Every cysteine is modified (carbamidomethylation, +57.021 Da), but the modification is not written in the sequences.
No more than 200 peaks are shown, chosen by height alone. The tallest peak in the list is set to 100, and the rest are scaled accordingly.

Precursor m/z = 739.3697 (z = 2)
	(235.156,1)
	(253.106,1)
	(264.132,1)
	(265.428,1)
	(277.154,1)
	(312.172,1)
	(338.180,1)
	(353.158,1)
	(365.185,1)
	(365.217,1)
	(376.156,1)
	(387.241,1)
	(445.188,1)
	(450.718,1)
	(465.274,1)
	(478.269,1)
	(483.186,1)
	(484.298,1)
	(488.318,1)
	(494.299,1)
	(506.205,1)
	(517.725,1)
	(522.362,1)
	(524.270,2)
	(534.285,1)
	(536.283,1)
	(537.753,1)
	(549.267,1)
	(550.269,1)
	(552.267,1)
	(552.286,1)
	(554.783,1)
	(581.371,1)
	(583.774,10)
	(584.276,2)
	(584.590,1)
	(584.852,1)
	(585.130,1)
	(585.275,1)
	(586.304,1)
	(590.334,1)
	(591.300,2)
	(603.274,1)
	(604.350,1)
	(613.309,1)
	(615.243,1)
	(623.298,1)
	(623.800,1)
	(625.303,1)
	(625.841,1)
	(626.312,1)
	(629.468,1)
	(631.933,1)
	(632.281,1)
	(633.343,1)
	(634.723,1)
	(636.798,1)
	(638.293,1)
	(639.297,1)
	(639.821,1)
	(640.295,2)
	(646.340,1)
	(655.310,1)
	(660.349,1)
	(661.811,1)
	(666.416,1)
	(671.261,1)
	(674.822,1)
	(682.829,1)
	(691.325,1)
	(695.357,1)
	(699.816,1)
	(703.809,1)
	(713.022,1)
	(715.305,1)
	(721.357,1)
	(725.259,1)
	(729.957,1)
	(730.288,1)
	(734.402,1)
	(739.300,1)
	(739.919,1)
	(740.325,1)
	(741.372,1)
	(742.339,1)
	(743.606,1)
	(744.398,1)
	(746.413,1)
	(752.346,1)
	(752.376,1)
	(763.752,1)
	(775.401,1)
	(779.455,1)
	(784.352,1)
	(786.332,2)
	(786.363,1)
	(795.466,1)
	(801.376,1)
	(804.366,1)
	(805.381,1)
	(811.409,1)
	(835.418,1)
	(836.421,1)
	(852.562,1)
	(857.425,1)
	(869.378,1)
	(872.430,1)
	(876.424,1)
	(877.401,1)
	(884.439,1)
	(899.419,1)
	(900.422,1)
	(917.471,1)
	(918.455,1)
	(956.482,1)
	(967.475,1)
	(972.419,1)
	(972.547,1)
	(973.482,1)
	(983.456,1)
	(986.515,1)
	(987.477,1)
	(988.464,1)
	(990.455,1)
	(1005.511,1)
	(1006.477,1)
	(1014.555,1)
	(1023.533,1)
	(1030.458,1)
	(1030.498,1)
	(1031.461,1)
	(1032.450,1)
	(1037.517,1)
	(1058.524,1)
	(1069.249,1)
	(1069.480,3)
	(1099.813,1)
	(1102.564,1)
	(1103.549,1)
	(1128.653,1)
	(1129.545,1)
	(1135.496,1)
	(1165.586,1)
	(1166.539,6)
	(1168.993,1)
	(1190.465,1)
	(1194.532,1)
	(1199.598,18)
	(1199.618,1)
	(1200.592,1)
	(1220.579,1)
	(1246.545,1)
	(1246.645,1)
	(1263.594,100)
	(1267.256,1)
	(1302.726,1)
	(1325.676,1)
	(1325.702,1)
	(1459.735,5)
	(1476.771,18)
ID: ITPPSLEDM(+15.99)LMSK
Confidence: 0.98
Molecular formula: C63H108N14O22S2
Monoisotopic mass: 1476.7204 Da
Share of listed intensity explained: 62%
Bond coverage: 8 of 12
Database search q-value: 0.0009
Order not shown by the fragments: S5-L6, E7-D8, M11-K13
Fragment assignments:
m/z 365.185: y3
m/z 478.269: y4
m/z 625.303: y5
m/z 869.378: y7
m/z 1069.480: y9
m/z 1166.539: y10
m/z 583.774: y10^2
m/z 1263.594: y11
m/z 682.829: y12^2
m/z 918.455: y8-CH4SO
m/z 1199.598: y11-CH4SO
m/z 623.298: y11-H2O^2
m/z 835.418: b8-H2O
m/z 376.156: DM(+15.99)L internal
m/z 524.270: PPSLE internal
m/z 639.297: PPSLED internal
m/z 584.276: y10^2+i
m/z 623.800: y11-H2O^2+i
m/z 1200.592: y11-CH4SO+i

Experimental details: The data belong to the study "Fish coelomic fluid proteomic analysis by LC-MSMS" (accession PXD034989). The digestion used trypsin. Analysis was carried out on timsTOF Pro.